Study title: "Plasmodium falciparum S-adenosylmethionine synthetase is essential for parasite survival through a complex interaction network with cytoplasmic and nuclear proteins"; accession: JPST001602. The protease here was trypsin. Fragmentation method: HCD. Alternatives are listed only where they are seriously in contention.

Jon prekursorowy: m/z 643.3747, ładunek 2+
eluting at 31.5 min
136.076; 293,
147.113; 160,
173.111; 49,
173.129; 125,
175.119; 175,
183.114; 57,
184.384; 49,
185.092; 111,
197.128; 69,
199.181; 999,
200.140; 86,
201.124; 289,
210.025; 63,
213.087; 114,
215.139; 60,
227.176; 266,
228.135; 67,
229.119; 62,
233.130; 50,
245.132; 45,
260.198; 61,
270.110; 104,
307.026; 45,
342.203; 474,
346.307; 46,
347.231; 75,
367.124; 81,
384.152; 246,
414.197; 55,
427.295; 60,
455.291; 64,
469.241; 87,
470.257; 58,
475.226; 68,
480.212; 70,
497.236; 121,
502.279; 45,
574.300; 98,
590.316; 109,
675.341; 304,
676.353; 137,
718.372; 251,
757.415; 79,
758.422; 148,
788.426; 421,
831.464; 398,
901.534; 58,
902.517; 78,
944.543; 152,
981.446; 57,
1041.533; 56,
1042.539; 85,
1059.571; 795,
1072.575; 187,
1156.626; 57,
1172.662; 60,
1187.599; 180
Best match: LIDIIQNESLK
Estimated confidence: secure, 99%
Close rivals: -
Elemental formula: C57H100N14O19; Measured neutral mass: 1284.735 Da; Residues whose order the peaks leave open: N7-E8
Marked peaks:
147.11	y1
173.13	int SL-CO
183.11	int SL-H2O
199.18	a2
201.12	int SL
227.18	b2
229.12	int ID
260.20	y2
342.20	b3
347.23	y3
427.30	a4
455.29	b4
590.32	y5
718.37	y6
831.46	y7
944.54	y8
1042.54	y9-NH3
1059.57	y9
1172.66	y10